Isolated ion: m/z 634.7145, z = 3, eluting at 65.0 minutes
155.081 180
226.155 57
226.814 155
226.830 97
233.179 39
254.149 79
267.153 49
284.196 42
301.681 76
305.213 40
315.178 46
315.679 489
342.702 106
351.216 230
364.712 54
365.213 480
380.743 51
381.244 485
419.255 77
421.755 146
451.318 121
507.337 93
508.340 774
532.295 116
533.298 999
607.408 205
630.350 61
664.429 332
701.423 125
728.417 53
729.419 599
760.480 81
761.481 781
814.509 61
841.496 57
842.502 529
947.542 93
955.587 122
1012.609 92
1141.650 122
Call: (+304.21)-NNPVLIGEPGVGK(+304.21)
Match confidence: 0.99
Modifications: a TMTpro tag on the N-terminus and a TMTpro tag on K13
Elemental formula: C73[13C]14H146N18[15N]4O24
Error: -0.8 ppm
Matched intensity: 71%
Cleavages seen: 12 of 12
From protein: Chaperone protein ClpB (clpB, Q6MIV0)
Peak assignments:
m/z 533.30: b2
m/z 761.48: y5
m/z 508.34: y2
m/z 729.42: b4
m/z 842.50: b5
m/z 381.24: y5++
m/z 664.43: y4
m/z 607.41: y3
m/z 155.08: int. PG
m/z 701.42: a4
m/z 1141.65: b8
m/z 955.59: b6
m/z 451.32: y1
m/z 947.54: y7
m/z 1012.61: b7
m/z 254.15: int. PGV
m/z 419.26: b1
m/z 814.51: a5
m/z 630.35: b3
m/z 284.20: int. LIG
m/z 305.21: intact tag

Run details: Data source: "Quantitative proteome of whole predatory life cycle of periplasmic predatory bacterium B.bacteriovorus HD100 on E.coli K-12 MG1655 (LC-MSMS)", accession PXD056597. The biological source of the sample is Bdellovibrio bacteriovorus HD100. Proteolysis: trypsin. Mass spectrometer: Orbitrap Fusion Lumos.